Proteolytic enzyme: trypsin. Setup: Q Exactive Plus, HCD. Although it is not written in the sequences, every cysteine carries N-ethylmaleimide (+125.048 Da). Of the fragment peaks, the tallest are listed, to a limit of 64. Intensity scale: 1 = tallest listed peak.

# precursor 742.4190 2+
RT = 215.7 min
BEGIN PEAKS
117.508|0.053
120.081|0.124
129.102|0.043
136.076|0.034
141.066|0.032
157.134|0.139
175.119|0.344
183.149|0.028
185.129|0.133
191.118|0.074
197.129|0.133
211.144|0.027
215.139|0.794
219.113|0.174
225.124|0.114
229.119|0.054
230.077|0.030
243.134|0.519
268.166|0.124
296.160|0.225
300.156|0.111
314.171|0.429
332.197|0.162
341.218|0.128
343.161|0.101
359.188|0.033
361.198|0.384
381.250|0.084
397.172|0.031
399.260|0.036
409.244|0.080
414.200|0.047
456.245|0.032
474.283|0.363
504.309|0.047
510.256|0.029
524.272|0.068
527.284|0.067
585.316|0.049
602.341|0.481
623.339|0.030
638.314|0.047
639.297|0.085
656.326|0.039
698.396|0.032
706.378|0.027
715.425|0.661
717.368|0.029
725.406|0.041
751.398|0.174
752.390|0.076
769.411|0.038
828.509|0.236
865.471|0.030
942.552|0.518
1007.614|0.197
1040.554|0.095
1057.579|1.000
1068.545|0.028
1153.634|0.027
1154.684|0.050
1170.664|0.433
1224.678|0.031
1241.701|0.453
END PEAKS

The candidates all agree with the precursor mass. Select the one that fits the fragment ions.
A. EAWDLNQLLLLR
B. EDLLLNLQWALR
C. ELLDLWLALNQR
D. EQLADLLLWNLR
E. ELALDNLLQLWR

Answer: E
Matching the b and y ions to the spectrum gives 1 for A, 1 for B, 3 for C, 1 for D and 14 for E.

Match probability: 99%
Ion assignments: 157.13 internal LA-CO, 175.12 y(1), 185.13 internal LA, 215.14 a(2), 225.12 b(2)-H2O, 229.12 internal LD, 230.08 internal DN, 243.13 b(2), 296.16 b(3)-H2O, 300.16 internal ALD, 314.17 b(3), 341.22 internal NLL, 343.16 internal LDN, 361.20 y(2), 409.24 b(4)-H2O, 414.20 internal ALDN, 456.25 internal LDNL, 474.28 y(3), 524.27 b(5)-H2O, 585.32 y(4)-NH3, 602.34 y(4), 638.31 b(6)-H2O, 639.30 b(6)-NH3, 656.33 b(6), 698.40 y(5)-NH3, 715.43 y(5), 751.40 b(7)-H2O, 752.39 b(7)-NH3, 769.41 b(7), 828.51 y(6), 865.47 b(8)-NH3, 942.55 y(7), 1040.55 y(8)-NH3, 1057.58 y(8), 1153.63 y(9)-NH3, 1170.66 y(9), 1224.68 y(10)-NH3, 1241.70 y(10)